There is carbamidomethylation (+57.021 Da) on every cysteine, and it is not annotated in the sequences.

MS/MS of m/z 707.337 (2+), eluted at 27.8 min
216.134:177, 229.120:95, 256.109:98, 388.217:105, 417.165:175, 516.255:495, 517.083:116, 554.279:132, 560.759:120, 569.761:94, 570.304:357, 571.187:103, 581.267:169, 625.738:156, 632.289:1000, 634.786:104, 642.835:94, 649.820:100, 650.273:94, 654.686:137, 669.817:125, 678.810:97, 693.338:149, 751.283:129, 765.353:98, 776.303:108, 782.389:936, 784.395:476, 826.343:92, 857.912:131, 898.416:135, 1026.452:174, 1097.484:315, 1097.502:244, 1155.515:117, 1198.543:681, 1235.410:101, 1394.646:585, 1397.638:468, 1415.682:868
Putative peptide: SKTAEDPDFFTR
How sure: 0.99
PTMs: none
Theoretical neutral mass: 1412.6572 Da
Bonds covered: 6 of 11
Source protein: Carbonic anhydrase (CCNA_03684, A0A0H3CC78)
Location: 15-26
Taxon: Caulobacter vibrioides
Neutral mass: 1412.659 Da
Annotated peaks: 632.289 = b6, 782.389 = y6, 1198.543 = y10, 570.304 = y4, 1097.484 = y9, 216.134 = b2, 417.165 = int(TAED), 1026.452 = y8, 560.759 = b10-H2O²⁺, 388.217 = b4, 765.353 = y6-NH3, 569.761 = b10²⁺, 826.343 = b8-H2O

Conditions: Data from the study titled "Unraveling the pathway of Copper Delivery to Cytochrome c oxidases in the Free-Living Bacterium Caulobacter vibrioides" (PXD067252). Material from Caulobacter vibrioides NA1000 was analysed. The sample: strain: NA1000; material: whole cells. Protease used: trypsin. The mass spectrometer used for acquisition was timsTOF Pro.